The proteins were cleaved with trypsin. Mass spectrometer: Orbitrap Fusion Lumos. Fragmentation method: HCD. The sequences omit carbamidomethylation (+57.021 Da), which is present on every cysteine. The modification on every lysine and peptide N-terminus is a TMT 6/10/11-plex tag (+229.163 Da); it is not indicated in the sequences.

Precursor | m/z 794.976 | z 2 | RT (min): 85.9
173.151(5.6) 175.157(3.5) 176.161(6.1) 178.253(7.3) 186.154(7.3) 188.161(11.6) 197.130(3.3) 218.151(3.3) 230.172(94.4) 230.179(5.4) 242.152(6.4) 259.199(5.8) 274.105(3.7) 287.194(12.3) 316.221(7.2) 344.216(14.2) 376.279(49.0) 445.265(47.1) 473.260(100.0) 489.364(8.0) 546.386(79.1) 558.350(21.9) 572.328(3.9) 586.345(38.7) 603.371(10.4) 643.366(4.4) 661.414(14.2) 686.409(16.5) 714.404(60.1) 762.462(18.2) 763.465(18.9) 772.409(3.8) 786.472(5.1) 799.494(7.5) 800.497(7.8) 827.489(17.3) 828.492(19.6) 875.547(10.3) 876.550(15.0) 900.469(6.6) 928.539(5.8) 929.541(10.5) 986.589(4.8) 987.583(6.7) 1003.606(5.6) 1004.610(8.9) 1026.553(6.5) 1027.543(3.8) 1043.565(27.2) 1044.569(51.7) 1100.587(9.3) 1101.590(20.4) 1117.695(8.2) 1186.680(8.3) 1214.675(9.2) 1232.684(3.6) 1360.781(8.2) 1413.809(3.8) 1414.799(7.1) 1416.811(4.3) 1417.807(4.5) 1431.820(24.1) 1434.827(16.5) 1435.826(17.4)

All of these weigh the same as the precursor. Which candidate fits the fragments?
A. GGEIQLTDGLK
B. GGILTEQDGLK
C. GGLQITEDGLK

Which one? A, GGEIQLTDGLK.

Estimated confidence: 0.99
Annotation: 376.279 (y1), 489.364 (y2), 546.386 (y3), 661.414 (y4), 762.462 (y5), 875.547 (y6), 1003.606 (y7), 287.194 (b1), 344.216 (b2), 473.260 (b3), 586.345 (b4), 714.404 (b5), 827.489 (b6), 928.539 (b7), 1043.565 (b8), 1100.587 (b9), 986.589 (y7-NH3), 643.366 (y10-NH3^2), 259.199 (a1), 316.221 (a2), 445.265 (a3), 558.350 (a4), 686.409 (a5), 799.494 (a6), 242.152 (int(IQ)), 274.105 (int(TDG)), 230.172 (whole tag), 800.497 (a6 13C)